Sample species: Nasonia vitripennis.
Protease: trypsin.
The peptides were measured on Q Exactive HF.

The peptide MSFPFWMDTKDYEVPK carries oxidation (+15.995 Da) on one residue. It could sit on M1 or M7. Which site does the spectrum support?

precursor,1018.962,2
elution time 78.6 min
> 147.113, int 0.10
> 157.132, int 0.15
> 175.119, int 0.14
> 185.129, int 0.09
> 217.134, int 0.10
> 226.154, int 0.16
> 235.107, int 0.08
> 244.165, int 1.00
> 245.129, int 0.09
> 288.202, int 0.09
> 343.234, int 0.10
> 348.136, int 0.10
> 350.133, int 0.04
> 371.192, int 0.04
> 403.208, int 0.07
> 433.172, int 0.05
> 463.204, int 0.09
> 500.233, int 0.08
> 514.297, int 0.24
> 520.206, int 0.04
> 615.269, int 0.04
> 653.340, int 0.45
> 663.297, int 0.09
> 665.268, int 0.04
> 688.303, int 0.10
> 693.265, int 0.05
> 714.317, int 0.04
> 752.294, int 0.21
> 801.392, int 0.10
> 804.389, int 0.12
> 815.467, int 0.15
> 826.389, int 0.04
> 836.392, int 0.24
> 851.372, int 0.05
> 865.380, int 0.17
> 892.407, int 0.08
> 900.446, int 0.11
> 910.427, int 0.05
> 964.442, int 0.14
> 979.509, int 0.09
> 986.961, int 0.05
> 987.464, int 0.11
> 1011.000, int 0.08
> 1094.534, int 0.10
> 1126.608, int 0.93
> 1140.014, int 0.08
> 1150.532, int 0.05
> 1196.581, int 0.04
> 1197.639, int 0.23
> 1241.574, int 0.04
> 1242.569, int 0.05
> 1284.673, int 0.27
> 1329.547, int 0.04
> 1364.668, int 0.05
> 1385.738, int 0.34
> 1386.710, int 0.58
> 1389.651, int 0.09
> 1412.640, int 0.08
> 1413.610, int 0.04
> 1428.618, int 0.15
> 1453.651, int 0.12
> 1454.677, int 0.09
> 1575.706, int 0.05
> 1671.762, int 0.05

The modification lies on M7, hence MSFPFWM[Oxidation]DTKDYEVPK. The observation of b4 at 463.204, y13(2+) at 836.392 and y13 at 1671.762 is consistent with M7 and inconsistent with M1.

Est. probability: 0.99
Interpreted peaks:
| m/z | ion |
|---|---|
| 147.113 | y1 |
| 244.165 | y2 |
| 343.234 | y3 |
| 979.509 | y8 |
| 1094.534 | y9 |
| 1241.574 | y10 |
| 1671.762 | y13 |
| 836.392 | y13(2+) |
| 463.204 | b4 |
| 226.154 | y2-18 |
| 804.389 | y13-64(2+) |
| 348.136 | b3-18 |
| 986.961 | prec-64(2+) |
| 693.265 | internal-PFWM[Oxidation]D |
| 987.464 | prec-64(2+) 13C |
| 1242.569 | y10 13C |